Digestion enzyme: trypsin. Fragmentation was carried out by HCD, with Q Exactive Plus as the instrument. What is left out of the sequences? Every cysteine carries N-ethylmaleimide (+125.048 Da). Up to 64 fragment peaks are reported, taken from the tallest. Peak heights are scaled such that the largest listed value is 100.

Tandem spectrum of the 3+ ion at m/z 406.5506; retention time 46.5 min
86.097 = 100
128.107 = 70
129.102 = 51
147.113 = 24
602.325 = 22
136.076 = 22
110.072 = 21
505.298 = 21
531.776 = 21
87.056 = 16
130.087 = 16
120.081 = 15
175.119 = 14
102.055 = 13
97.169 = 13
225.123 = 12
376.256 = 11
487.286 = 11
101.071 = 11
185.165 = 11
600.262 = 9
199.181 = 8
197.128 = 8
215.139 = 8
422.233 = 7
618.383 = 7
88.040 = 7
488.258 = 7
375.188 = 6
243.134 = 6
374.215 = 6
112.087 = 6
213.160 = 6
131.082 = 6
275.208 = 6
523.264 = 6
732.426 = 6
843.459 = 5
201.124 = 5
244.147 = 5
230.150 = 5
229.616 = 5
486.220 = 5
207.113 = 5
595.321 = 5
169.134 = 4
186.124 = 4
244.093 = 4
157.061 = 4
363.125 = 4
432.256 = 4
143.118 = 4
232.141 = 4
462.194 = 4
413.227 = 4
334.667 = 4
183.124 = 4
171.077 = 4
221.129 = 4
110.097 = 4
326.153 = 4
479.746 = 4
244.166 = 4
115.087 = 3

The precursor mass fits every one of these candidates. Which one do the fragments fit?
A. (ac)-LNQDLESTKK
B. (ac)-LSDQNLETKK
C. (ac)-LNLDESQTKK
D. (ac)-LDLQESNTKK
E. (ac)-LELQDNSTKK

(ac)-LSDQNLETKK, option B.

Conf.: 0.90
Explained peaks: Imm-L/I 86.097, a1 128.107, y1-H2O 129.102, y1 147.113, y4 505.298, y9 2+ 531.776, Imm-N 87.056, y1-NH3 130.087, Imm-E 102.055, b2-H2O 225.123, y3 376.256, y4-H2O 487.286, Imm-Q 101.071, b5 600.262, a2 215.139, y7-NH3 2+ 422.233, y5 618.383, Imm-D 88.040, y8 2+ 488.258, b2 243.134, y2 275.208, y9-NH3 2+ 523.264, y6 732.426, y7-NH3 843.459, y4-H2O 2+ 244.147, int. TK 230.150, b4 486.220, int. DQ 244.093, y8-NH3 2+ 479.746